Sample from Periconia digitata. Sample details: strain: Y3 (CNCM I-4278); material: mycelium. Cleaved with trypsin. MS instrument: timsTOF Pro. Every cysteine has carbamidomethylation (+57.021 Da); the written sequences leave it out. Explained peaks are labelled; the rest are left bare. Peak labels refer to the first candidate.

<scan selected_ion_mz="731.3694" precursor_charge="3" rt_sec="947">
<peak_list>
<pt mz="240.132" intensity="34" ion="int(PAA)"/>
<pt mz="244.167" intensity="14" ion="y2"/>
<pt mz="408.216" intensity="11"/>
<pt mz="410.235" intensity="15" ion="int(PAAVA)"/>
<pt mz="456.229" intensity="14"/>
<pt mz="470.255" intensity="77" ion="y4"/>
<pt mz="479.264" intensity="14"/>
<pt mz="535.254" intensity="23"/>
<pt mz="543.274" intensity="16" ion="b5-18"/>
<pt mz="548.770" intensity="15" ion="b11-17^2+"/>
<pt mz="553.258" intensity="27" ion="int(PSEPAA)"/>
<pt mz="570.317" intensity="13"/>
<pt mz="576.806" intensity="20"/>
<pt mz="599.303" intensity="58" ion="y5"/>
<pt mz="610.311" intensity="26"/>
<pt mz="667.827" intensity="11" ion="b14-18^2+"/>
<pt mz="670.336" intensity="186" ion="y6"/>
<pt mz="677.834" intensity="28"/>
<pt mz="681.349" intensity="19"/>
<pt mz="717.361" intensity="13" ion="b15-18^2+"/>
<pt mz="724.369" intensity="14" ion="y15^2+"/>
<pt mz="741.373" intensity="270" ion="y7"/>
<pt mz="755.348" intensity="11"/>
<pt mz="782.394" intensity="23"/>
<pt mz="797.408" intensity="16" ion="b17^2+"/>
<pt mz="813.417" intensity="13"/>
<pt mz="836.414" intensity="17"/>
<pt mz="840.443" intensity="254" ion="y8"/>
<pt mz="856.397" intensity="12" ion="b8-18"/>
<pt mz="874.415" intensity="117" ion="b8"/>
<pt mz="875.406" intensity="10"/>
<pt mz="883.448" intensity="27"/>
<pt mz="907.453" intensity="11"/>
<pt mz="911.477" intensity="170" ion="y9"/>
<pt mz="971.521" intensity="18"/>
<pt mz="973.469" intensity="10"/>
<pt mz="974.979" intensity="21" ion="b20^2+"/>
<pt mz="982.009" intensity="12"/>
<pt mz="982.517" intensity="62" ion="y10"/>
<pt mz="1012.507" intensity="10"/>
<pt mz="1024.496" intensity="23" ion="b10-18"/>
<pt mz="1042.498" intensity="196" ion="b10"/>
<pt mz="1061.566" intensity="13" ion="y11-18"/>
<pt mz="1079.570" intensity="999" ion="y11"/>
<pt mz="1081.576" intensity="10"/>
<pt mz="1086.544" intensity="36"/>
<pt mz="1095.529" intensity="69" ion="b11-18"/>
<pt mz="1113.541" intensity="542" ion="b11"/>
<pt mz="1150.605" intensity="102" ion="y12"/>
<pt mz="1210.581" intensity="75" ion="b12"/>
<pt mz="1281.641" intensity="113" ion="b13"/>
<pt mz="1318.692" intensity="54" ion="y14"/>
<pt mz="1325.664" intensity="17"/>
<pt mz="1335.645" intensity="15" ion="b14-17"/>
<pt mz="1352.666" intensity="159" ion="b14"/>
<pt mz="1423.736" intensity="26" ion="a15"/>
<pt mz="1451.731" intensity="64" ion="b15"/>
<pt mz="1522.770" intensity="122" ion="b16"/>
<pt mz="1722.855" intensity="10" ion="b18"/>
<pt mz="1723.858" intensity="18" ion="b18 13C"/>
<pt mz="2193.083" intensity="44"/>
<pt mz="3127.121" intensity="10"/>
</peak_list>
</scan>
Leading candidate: TETTKPSEPAAPAAVAAEPEPK (99%)
Modifications: none
Molecular formula: C95H154N24O35
Calculated mass: 2191.1008 Da
Precursor mass error: -6.6 ppm
Share of listed intensity explained: 90%
Bonds covered: 12 of 21
Organism: Periconia digitata
Precursor neutral mass: 2191.086 Da